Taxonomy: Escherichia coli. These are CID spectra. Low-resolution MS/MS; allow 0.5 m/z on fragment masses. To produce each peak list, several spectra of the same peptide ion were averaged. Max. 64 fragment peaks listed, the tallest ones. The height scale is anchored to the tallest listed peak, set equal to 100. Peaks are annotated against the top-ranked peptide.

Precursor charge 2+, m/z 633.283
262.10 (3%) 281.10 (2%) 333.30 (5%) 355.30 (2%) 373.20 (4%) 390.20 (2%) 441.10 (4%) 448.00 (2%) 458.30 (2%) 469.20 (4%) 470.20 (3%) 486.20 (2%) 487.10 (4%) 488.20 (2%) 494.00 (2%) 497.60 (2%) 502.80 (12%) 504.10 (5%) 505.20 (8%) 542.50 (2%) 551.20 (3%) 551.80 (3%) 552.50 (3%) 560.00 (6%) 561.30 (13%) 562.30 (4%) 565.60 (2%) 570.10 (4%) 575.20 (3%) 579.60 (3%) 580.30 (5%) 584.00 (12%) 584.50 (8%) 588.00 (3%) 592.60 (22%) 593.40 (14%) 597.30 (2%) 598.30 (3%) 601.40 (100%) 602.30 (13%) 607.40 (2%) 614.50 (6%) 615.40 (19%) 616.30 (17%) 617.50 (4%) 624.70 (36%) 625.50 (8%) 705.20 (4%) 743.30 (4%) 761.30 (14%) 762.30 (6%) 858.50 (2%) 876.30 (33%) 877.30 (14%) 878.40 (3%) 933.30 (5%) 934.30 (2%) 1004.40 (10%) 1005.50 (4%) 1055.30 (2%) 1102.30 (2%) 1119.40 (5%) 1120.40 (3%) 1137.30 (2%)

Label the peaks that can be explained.
y5+ at 561.30; y5++ at 281.10; y7+ at 761.30; y8+ at 876.30; y9+ at 1004.40; y9++ at 502.80; b2+ at 262.10; b3+ at 390.20; b4+ at 505.20; b6+ at 705.20; b7+ at 762.30; b9+ at 933.30; b10+ at 1119.40; y4-H2O+ at 486.20; y7-H2O+ at 743.30; b3-NH3+ at 373.20; b10-NH3+ at 1102.30; p-H2O++ at 624.70; y5+ M+1 at 562.30; y8+ M+1 at 877.30; b9+ M+1 at 934.30; y9+ M+1 at 1005.50; b10+ M+1 at 1120.40

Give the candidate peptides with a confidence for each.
{"M[Oxidation]NKDEAGGNWK": "99%"}